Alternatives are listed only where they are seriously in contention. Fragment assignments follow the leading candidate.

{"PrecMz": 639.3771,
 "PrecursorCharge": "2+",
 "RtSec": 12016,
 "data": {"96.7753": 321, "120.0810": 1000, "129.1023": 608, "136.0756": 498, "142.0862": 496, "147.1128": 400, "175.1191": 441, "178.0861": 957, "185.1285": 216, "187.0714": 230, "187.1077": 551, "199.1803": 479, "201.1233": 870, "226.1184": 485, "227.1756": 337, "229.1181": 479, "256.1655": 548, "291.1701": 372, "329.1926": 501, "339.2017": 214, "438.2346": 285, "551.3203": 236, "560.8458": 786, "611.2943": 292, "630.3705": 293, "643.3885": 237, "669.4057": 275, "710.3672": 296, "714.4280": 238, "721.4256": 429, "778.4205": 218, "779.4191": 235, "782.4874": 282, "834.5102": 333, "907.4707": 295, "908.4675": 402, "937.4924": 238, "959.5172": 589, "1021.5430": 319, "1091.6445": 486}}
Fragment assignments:
y1: 147.1128
y4: 438.2346
y5: 551.3203
y7: 721.4256
y8: 834.5102
y11: 1091.6445
y1-H2O: 129.1023
b2-H2O: 226.1184
parent-H2O(2+): 630.3705
immonium F: 120.0810
Hits:
1. K[Carboxymethyl]GSLLGIIGSFK, moderate
Measured neutral mass: 1276.740 Da

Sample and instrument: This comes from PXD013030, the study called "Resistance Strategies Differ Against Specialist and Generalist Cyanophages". Sample details: organism: Synechococcus; treatment: cyanophage infection. Enzyme: trypsin. Spectra were acquired by HCD fragmentation; the instrument was Q Exactive.